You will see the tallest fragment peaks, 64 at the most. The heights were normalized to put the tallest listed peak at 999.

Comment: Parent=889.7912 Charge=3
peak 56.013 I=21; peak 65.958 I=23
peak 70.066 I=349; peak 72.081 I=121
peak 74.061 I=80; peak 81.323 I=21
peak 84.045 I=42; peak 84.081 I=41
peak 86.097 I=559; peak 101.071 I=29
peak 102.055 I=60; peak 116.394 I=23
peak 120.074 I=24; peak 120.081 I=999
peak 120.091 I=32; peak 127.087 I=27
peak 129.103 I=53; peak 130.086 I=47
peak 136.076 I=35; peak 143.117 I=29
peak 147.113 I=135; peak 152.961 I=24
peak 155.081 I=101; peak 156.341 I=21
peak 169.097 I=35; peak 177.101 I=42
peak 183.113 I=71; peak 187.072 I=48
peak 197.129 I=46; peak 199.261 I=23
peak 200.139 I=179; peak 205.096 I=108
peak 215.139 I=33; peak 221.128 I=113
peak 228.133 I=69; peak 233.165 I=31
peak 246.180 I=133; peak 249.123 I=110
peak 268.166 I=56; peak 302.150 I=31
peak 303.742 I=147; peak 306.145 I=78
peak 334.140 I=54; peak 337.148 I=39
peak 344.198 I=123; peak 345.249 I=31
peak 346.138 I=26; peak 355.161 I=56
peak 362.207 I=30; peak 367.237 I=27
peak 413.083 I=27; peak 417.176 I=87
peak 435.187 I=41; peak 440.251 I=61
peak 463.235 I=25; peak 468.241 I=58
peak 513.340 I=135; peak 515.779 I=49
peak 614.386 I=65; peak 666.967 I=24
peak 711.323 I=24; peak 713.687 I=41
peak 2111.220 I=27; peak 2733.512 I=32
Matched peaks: 147.113 (y1 +K); 74.061 (y1 2+); 246.180 (y2 +V); 345.249 (y3 +V); 513.340 (y5 +PA); 614.386 (y6 +T); 515.779 (y10 2+); 228.133 (b2 +QV); 129.103 (y1-H2O); 130.086 (y1-NH3); 355.161 (b4-NH3); 468.241 (b5-NH3); 711.323 (b7-H2O); 101.071 (a1); 200.139 (a2); 127.087 (int PG-CO); 155.081 (int PG); 169.097 (int PA); 177.101 (int FG-CO); 187.072 (int GE); 197.129 (int LT-H2O); 205.096 (int FG); 215.139 (int LT); 221.128 (int TF-CO); 249.123 (int TF); 268.166 (int PAV); 302.150 (int PGF); 306.145 (int TFG); 334.140 (int FGE); 344.198 (int LTF-H2O); 362.207 (int LTF); 417.176 (int PGFD); 435.187 (int TFGE); 70.066 (Imm-P); 72.081 (Imm-V); 84.045 (Imm-E-H2O); 84.081 (Imm-K-NH3); 86.097 (Imm-L/I); 102.055 (Imm-E); 120.081 (Imm-F)
Top candidate: QVSGIEDLTFLTFGEPGFDTPAVVK
Match confidence: probable
Chemical formula: C123H187N27O39; Calculated monoisotopic mass: 2666.3479 Da; Intensity explained: 84%; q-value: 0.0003; Taxon: Fructobacillus tropaeoli; Precursor neutral mass: 2666.352 Da; Stretches of unproven order: Q1-V2, S3-E15, P16-D19, P21-A22

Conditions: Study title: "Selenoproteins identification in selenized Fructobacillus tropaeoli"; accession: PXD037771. Sample organism: Fructobacillus tropaeoli. Peptides were generated by digestion with trypsin. Fragmentation by HCD; spectra measured on Q Exactive HF.